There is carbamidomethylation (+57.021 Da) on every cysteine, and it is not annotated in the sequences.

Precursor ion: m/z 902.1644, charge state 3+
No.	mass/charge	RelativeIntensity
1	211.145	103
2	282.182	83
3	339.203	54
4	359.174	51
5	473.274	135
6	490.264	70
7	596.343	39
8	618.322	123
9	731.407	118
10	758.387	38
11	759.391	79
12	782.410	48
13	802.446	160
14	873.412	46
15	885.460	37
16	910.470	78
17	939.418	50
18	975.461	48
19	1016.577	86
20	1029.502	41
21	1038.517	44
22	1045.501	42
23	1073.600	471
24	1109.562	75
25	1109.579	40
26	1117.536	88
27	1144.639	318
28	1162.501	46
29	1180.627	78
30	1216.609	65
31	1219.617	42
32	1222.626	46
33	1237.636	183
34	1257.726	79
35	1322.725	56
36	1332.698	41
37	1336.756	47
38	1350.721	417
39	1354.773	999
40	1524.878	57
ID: KPAALDWQQAAGLPLAGLTALQSLDR (very high, 99%)
Matched intensity: 75%
Cleavages seen: 13 of 25
Residues the ladder does not order: K1-D6, W7-A10, L18-T19, S23-R26
Peak labels: 1354.77 [y13], 1073.60 [y10], 1350.72 [b13], 1144.64 [y11], 1237.64 [b12], 802.45 [y7], 618.32 [y5], 731.41 [y6], 211.15 [int(LP)], 1016.58 [y9], 282.18 [int(PLA)], 1257.73 [y12], 490.26 [y4], 1524.88 [y15], 1322.73 [a13], 339.20 [int(AGLP)], 1336.76 [y13-18], 1219.62 [b12-18], 1109.58 [b10], 596.34 [b6]

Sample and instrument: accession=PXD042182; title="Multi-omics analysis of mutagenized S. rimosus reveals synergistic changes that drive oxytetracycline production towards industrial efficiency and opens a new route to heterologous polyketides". Sample source (organism): Streptomyces rimosus subsp. rimosus. Multi-omics comparison of wild-type Streptomyces rimosus with a classical-mutagenesis oxytetracycline hyperproducer, and a derivative in which the oxytetracycline cluster was deleted, grown in mannitol minimal medium. Label-free proteomes were taken during the oxytetracycline production phase (24 h) in biological triplicates. The runs here are MaxQuant peak-list partitions that each contain spectra from all samples. Experimental condition: material: cells. The protein sample was treated with trypsin for digestion. The experiment used Q Exactive HF as its mass spectrometer. These are deconvoluted peaks, so an ion of higher charge, the precursor included, can appear at its 1+ m/z.